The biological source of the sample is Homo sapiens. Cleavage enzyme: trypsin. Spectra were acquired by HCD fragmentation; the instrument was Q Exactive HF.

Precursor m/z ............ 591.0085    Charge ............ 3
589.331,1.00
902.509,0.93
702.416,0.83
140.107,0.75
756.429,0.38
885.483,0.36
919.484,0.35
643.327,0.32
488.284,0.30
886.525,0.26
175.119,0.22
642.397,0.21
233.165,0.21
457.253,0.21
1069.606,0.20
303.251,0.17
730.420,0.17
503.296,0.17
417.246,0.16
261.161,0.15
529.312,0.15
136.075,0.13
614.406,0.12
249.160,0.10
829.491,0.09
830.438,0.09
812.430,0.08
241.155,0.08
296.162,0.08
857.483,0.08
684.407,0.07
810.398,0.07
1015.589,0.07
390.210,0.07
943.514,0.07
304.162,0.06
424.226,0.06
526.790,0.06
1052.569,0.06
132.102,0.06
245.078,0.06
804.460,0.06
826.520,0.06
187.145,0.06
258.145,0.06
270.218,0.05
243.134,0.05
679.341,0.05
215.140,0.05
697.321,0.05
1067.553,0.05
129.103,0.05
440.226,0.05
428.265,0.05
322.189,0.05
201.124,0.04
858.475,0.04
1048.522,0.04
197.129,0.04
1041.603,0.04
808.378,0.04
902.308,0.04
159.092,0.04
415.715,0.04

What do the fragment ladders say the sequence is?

Precursor at m/z 591.0085 and 3+, hence neutral mass 1770.004 Da.

y series from the C-terminal end, starting value H2O + H+ (19.018):
y1 175.119: +156.101 = R
y2 304.162: +129.043 = E
y3 417.246: +113.084 = L/I
y4 488.284: +71.038 = A
y5 589.331: +101.047 = T
y6 702.416: +113.085 = L/I
y(n) 886.525: +184.109 = maybe A + L/I; order not shown
From: last y ion; to: whole peptide (MH+); difference: 884.49 = a gap that this step does not resolve

For the b series, read from the N-terminus and start from a proton (1.007):
b(n) 428.265: +427.258 = a gap that this step does not resolve
b(n) 529.312: +101.047 = T
b(n) 642.397: +113.085 = L/I
b(n) 756.429: +114.032 = N
b(n) 885.483: +129.054 = E
b(n) 1069.606: +184.123 = maybe A + L/I; order not shown

Result: [gap 427.258]TLNE[gap 184.123]LTALER, incomplete where a mass is shown. Leu and Ile weigh the same, so both are written L.

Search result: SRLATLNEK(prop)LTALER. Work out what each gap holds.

427.258 = SRLA (calculated 427.254)
184.123 = K(prop) (calculated 184.121)
Total: 1770.000 Da calculated, 1770.004 Da from the precursor.

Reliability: probable
Marked peaks:
- 589.331: y5
- 702.416: y6
- 756.429: b7
- 885.483: b8
- 488.284: y4
- 886.525: y7
- 175.119: y1
- 642.397: b6
- 1069.606: b9
- 417.246: y3
- 529.312: b5
- 857.483: a8
- 684.407: y6-H2O
- 1015.589: y8
- 304.162: y2
- 526.790: b9-NH3^2
- 1052.569: b9-NH3
- 187.145: internal TL-CO
- 243.134: internal LE
- 215.140: internal TL
- 428.265: b4
- 197.129: internal TL-H2O
- 1041.603: a9